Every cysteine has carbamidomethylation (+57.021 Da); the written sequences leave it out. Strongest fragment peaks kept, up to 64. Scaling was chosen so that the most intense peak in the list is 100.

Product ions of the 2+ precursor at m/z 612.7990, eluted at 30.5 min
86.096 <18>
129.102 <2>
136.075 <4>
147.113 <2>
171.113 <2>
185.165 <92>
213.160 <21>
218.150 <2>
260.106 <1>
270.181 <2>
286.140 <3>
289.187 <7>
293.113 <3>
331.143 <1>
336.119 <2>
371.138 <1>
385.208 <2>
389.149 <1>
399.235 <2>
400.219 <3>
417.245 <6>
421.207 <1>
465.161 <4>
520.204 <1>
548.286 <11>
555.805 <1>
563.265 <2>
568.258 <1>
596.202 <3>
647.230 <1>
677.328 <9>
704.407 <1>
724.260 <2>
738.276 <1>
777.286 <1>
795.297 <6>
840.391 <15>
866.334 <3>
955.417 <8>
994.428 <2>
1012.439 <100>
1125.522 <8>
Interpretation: VIGDYEMQAAK
Match probability: 99%
Other candidates: none
Molecular formula: C53H85N13O18S
Intensity explained: 93%
Bond coverage: 10 of 10
Matched peaks:
| m/z | ion |
|---|---|
| 86.096 | immonium L/I |
| 129.102 | y_1-18 |
| 136.075 | immonium Y |
| 147.113 | y_1 |
| 171.113 | int IG |
| 185.165 | a_2 |
| 213.160 | b_2 |
| 218.150 | y_2 |
| 260.106 | int MQ |
| 270.181 | b_3 |
| 286.140 | int IGD |
| 289.187 | y_3 |
| 293.113 | int YE |
| 331.143 | int MQA |
| 336.119 | int GDY |
| 371.138 | int EMQ-18 |
| 385.208 | b_4 |
| 389.149 | int EMQ |
| 399.235 | y_4-18 |
| 400.219 | y_4-17 |
| 417.245 | y_4 |
| 465.161 | int GDYE |
| 548.286 | y_5 |
| 563.265 | y_10^2 |
| 677.328 | y_6 |
| 840.391 | y_7 |
| 955.417 | y_8 |
| 994.428 | y_9-18 |
| 1012.439 | y_9 |
| 1125.522 | y_10 |

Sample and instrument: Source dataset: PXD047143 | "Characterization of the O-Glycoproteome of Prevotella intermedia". Species: Prevotella intermedia ATCC 25611 = DSM 20706. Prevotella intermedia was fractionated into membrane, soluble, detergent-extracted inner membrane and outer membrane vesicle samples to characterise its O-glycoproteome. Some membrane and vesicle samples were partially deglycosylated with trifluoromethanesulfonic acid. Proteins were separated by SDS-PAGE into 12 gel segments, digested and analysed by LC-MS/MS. The sample was digested using trypsin. MS used: Orbitrap Fusion Lumos.